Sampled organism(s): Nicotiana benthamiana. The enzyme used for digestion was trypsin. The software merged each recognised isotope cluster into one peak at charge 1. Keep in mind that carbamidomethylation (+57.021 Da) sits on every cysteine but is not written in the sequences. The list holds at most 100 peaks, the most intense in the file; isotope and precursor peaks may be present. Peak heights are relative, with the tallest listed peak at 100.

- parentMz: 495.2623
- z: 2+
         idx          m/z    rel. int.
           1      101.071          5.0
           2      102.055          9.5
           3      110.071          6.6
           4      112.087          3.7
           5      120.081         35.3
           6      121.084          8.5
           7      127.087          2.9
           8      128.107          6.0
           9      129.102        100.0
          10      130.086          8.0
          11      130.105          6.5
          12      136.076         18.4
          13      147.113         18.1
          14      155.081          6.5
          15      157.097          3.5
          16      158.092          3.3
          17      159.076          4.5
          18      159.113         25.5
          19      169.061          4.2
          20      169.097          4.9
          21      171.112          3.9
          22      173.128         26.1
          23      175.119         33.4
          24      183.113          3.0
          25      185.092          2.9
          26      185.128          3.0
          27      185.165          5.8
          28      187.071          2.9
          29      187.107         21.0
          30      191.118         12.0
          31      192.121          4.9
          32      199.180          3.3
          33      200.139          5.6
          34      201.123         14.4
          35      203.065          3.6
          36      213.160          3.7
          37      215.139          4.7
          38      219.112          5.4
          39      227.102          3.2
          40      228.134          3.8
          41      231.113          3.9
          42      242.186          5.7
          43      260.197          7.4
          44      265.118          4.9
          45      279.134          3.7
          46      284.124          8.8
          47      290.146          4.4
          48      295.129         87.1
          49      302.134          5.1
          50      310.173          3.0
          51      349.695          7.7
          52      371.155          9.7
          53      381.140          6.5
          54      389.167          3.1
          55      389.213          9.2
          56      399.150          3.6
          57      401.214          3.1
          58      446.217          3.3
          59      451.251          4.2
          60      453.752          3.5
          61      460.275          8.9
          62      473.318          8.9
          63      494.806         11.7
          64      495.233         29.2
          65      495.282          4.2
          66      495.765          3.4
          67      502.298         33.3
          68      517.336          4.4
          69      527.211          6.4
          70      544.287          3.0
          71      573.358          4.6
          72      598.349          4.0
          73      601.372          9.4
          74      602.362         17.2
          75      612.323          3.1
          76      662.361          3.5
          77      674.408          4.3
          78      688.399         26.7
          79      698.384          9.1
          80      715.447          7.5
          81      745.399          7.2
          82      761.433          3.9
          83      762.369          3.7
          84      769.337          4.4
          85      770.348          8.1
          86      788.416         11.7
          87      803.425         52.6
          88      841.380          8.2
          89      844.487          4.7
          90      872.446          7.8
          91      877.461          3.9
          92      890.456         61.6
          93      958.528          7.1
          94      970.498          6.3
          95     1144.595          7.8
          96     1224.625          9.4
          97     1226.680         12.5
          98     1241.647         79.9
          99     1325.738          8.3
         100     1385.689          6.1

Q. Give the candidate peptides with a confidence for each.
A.
  VSDSVLVDR (prob. 90%)

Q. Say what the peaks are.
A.
| m/z | ion |
|---|---|
| 112.087 | imm R-NH3 |
| 158.092 | y(1)-NH3 |
| 159.113 | a(2) |
| 169.097 | b(2)-H2O |
| 175.119 | y(1) |
| 187.107 | b(2) |
| 284.124 | b(3)-H2O |
| 290.146 | y(2) |
| 302.134 | b(3) |
| 371.155 | b(4)-H2O |
| 389.167 | b(4) |
| 389.213 | y(3) |
| 502.298 | y(4) |
| 601.372 | y(5) |
| 688.399 | y(6) |
| 803.425 | y(7) |
| 872.446 | y(8)-H2O |
| 890.456 | y(8) |